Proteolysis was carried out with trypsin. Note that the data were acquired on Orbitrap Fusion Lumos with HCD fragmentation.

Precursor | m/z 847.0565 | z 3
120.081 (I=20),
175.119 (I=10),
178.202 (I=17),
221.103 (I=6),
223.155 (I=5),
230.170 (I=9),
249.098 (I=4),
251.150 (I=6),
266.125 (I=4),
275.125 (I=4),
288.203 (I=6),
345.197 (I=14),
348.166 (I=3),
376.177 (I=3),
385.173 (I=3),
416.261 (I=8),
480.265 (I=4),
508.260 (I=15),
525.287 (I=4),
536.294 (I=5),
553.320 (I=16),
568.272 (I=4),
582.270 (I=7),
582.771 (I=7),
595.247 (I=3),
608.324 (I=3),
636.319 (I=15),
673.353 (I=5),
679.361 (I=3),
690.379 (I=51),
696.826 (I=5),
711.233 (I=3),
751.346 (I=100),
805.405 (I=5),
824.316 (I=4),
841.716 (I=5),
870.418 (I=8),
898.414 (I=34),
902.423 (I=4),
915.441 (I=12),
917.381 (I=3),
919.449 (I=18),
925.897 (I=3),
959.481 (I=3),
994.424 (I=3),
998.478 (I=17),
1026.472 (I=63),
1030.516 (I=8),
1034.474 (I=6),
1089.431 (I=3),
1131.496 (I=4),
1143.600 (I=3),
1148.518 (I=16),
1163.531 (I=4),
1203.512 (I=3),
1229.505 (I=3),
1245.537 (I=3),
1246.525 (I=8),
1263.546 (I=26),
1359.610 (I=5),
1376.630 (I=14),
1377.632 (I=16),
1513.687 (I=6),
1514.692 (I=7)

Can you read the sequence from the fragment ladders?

The precursor at m/z 847.0565, charge 3+, has a neutral mass of 2538.148 Da.

y series, reading in from the C-terminus, initial value water plus a proton (19.018):
y1 175.119: +156.101 = R
y2 288.203: +113.084 = L/I
y3 416.261: +128.058 = Q
y4 553.320: +137.059 = H
y5 690.379: +137.059 = H
y6 805.405: +115.026 = D
y7 919.449: +114.044 = N
y8 1034.474: +115.025 = D
y9 1148.518: +114.044 = N
y10 1263.546: +115.028 = D
y11 1376.630: +113.084 = L/I
y12 1513.687: +137.057 = H
Delta (MH+ - last y): 1025.47 = residues not identified by this step

Series: b; read from: N-terminus; start: a proton (1.007):
b1 345.197: +344.190 = D with the terminal +229.16
b2 508.260: +163.063 = Y
b3 636.319: +128.059 = Q
b4 751.346: +115.027 = D
b5 898.414: +147.068 = F
b6 1026.472: +128.058 = Q
b7 1163.531: +137.059 = H

Peptide: [TMT6plex]-DYQDFQHLDNDNDHHQLR | calculated mass: 2538.148 Da. The ladders do not distinguish L from I.

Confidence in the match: 0.99
Identified fragments:
- 175.119: y1
- 288.203: y2
- 416.261: y3
- 553.320: y4
- 690.379: y5
- 805.405: y6
- 919.449: y7
- 1034.474: y8
- 1148.518: y9
- 1263.546: y10
- 1376.630: y11
- 1513.687: y12
- 345.197: b1
- 508.260: b2
- 636.319: b3
- 751.346: b4
- 898.414: b5
- 1026.472: b6
- 1163.531: b7
- 582.270: b7++
- 536.294: y4-NH3
- 673.353: y5-NH3
- 902.423: y7-NH3
- 1131.496: y9-NH3
- 1245.537: y10-H2O
- 1246.525: y10-NH3
- 1359.610: y11-NH3
- 480.265: a2
- 608.324: a3
- 870.418: a5
- 998.478: a6
- 223.155: internal HL-CO
- 251.150: internal HL
- 266.125: internal QH
- 275.125: internal HH
- 120.081: Imm-F
- 230.170: tag ion
- 582.771: b7++ 13C
- 1377.632: y11 13C
- 1514.692: y12 13C